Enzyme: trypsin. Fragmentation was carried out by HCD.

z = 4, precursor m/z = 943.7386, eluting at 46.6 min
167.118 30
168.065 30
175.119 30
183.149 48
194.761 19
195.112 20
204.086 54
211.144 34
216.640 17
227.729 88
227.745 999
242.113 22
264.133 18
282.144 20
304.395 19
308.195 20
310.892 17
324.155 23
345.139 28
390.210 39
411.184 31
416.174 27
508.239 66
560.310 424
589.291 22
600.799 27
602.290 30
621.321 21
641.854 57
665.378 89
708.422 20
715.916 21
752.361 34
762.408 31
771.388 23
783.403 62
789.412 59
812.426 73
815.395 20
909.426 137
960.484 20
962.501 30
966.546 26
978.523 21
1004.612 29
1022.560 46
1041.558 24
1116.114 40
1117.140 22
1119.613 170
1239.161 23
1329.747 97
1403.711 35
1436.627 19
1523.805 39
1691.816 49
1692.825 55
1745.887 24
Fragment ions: 560.310 y11^2 | 1119.613 y11 | 909.426 b9 | 1329.747 y13 | 665.378 y13^2 | 812.426 y8 | 508.239 int(PPPTD) | 1692.825 b17 M+1 | 1691.816 b17 | 1022.560 y10 | 390.210 y4 | 411.184 int(PPTD) | 175.119 y1 | 602.290 y6 | 345.139 b3 | 416.174 b4 | 324.155 int(PPE) | 621.321 int(PPPTDL) | 308.195 int(LPP)
Best hit: SEQAGPPELPPPPPPAEPPPTDLMPLPPLPLPDGSAR
Certainty: 0.90
Mods: none
Elemental formula: C172H267N41O52S
Mass error: +0.6 ppm
Share of listed intensity explained: 40%
Bond coverage: 11 of 36
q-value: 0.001
Order taken from the database: S1-Q3, G5-L9, P10-E17, P18-M24, P25-L26, P28-L29, P30-L31, P32-D33, G34-A36